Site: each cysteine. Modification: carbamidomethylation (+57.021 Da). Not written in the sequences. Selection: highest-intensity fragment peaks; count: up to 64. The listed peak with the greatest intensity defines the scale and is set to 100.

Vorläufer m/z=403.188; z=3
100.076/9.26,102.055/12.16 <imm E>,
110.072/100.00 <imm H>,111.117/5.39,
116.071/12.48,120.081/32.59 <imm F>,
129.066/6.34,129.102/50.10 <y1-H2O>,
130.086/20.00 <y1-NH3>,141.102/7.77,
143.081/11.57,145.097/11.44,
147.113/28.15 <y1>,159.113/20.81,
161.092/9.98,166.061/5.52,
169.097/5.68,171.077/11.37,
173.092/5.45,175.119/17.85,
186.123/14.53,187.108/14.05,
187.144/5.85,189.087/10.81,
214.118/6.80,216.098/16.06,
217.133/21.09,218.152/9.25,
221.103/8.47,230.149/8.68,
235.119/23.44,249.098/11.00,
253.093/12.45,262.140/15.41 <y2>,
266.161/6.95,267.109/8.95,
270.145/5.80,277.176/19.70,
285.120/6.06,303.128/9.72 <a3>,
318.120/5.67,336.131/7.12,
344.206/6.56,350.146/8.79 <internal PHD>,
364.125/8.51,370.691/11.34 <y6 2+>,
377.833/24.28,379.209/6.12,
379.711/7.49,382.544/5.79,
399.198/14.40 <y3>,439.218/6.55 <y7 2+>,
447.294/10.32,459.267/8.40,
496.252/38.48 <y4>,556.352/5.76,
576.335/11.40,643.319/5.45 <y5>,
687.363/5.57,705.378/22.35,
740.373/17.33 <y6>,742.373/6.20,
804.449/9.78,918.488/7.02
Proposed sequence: NSEHPFPHDK
Match probability: 0.99
Other possibilities: none found
Theoretical neutral mass: 1206.5418 Da | Matched intensity: 42% | Bond coverage: 7 of 9 | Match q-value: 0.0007 | Source protein: Olfactomedin-4 (LOC106573648, A0A1S3MMF4) | Location: 32-41 | Measured neutral mass: 1206.542 Da
Likely also present: VSTNVEETKAK, 3+, precursor 402.55. Ions: b2 187.108, y4 447.294, y5 576.335, y6 705.378, y7 804.449, y8 918.488

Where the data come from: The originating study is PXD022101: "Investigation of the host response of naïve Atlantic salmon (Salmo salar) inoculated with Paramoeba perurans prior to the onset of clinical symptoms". Species of origin: Salmo salar. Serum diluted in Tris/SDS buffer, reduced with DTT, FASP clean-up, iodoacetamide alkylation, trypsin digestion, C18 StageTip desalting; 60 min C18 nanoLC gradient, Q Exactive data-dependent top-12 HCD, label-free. The protein sample was treated with trypsin for digestion. Fragmentation: HCD; instrument: Q Exactive.